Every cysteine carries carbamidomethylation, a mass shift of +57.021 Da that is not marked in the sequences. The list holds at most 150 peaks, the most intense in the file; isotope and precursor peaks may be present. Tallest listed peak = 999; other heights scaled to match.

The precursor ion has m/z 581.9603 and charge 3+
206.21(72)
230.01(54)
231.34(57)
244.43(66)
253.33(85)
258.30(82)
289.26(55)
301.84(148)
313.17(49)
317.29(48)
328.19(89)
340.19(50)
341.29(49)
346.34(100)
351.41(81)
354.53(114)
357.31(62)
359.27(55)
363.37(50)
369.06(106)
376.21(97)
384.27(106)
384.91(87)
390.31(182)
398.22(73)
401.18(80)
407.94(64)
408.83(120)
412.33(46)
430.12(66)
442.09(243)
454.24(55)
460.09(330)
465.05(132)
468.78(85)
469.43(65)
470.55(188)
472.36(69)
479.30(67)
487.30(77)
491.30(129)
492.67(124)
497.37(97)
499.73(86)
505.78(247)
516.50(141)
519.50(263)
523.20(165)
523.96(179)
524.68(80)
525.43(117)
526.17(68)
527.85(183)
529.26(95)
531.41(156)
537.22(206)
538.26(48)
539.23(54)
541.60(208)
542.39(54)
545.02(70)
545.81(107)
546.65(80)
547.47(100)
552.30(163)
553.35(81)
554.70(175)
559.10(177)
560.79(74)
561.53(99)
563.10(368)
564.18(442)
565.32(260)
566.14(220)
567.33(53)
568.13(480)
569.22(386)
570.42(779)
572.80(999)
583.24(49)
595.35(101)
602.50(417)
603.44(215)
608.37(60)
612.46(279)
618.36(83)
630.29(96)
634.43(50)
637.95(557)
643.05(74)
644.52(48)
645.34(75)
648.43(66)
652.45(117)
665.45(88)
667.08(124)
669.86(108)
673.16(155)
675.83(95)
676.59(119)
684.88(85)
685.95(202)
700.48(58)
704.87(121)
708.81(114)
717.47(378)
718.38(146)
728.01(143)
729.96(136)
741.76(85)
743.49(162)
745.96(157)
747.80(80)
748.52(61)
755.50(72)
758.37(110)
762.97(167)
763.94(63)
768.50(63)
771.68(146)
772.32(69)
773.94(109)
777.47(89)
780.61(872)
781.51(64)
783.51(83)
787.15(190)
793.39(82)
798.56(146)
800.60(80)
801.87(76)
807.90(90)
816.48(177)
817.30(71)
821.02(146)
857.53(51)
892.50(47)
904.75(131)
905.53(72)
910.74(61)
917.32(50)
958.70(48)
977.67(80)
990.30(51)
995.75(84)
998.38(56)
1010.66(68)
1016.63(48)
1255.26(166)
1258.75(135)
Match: ALTAIANLCVDDPTNR [almost certain]
Modifications: only the fixed ones
Monoisotopic mass: 1742.8621 Da
Precursor error: -1.8 ppm
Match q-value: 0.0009
From protein: Vacuolar protein 8 (ACA1_275830, L8GQE7)
Residues: 302-317
Taxon: Acanthamoeba castellanii
Neutral mass: 1742.859 Da
Interpreted peaks: a3 at 258.30, y2 at 289.26, b4 at 357.31, b8(2+) at 384.91, y3 at 390.31, b9(2+) at 465.05, y4-H2O at 469.43, b5 at 470.55, y4 at 487.30, b6 at 541.60, b11-H2O(2+) at 563.10, y5 at 602.50, y5+i at 603.44, y11(2+) at 637.95, y6-NH3 at 700.48, y6 at 717.47, y6+i at 718.38, y13(2+) at 729.96, b8 at 768.50, y14(2+) at 780.61, y7-H2O at 798.56, y7 at 816.48, y7+i at 817.30

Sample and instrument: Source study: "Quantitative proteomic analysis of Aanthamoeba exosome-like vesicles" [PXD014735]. The sample is from Acanthamoeba castellanii. Sample details: strain: ATCC 30010; material: extracellular vesicles from culture supernatant; medium: PYG medium (proteose peptone yeast extract glucose); extract: exosome-like vesicle protein, trypsin digest, desalted. Protease: trypsin. Instrument used: LTQ Orbitrap. Fragmentation used: CID. Fragment m/z values are accurate only to about 0.5.